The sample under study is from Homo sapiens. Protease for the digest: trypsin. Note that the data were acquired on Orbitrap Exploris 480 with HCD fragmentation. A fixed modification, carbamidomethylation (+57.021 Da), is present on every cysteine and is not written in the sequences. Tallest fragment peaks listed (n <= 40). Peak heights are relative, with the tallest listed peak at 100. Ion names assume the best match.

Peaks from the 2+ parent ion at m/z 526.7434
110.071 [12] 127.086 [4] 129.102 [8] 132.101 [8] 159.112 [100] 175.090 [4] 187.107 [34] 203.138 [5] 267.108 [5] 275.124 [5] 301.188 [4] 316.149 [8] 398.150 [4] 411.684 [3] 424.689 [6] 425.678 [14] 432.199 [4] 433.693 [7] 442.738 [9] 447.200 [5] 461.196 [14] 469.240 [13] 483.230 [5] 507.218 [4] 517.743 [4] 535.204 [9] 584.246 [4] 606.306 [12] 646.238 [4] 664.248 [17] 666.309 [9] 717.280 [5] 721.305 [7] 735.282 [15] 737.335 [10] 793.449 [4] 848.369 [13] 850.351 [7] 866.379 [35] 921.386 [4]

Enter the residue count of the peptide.
9 residues.

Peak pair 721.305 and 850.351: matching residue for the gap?
Gap 129.046: glutamate (E), residue mass 129.043.

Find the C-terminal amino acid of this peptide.
It is leucine or isoleucine (L/I).

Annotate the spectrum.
{"imm. H": 110.071, "y1": 132.101, "a2": 159.112, "b2": 187.107, "y2": 203.138, "HE internal": 267.108, "HH internal": 275.124, "b3": 316.149, "EMH internal": 398.150, "y7-H2O(2+)": 424.689, "b7(2+)": 425.678, "y7(2+)": 433.693, "b8(2+)": 461.196, "y4": 469.240, "y8(2+)": 483.230, "precursor-H2O(2+)": 517.743, "EMHH internal": 535.204, "b5": 584.246, "b6": 721.305, "y6": 737.335, "y7-H2O": 848.369, "b7": 850.351, "y7": 866.379, "b8": 921.386}

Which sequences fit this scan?
SVEMHHEAL (confident)

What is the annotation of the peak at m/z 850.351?
Identity of m/z 850.351: b7 - the first 7 residues (SVEMHHE), charge 1+.

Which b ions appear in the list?
b2, b3, b5, b6, b7 and b8.

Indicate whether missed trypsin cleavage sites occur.
No missed sites.